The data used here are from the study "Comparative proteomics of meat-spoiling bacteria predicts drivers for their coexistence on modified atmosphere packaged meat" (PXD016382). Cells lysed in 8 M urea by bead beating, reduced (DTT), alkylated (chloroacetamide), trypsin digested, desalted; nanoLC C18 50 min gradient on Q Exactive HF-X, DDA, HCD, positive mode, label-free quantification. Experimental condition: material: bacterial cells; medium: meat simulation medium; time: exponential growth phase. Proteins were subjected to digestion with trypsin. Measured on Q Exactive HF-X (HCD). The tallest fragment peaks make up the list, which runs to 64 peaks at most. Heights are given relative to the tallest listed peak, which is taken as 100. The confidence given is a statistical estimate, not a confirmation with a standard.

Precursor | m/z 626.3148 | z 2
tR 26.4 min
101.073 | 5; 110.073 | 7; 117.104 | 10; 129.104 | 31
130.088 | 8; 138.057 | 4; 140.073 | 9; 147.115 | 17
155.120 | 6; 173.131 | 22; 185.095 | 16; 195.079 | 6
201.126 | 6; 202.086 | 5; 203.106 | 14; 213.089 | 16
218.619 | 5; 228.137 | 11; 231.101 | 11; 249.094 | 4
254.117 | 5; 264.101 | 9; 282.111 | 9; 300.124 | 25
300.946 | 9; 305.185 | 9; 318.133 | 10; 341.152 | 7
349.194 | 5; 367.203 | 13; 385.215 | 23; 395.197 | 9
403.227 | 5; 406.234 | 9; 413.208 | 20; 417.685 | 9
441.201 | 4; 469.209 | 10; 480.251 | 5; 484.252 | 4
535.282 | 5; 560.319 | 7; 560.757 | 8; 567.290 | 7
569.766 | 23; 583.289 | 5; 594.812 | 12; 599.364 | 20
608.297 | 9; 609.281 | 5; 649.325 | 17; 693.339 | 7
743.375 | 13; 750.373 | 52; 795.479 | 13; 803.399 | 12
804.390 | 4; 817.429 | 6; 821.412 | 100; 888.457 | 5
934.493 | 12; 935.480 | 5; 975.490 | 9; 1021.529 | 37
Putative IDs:
- ETSIATNETSAK (almost certain)
Mods: none; Explained intensity: 52%
Interpreted peaks:
  821.412 y8
  750.373 y7
  1021.529 y10
  129.104 y1-18
  300.124 b3-18
  413.208 b4-18
  147.115 y1
  649.325 y6
  213.089 b2-18
  203.106 a2
  803.399 y8-18
  934.493 y9
  231.101 b2
  318.133 b3
  305.185 y3
  406.234 y4
  130.088 y1-17
  201.126 y2-17
  535.282 y5
  484.252 b5-18
  804.390 y8-17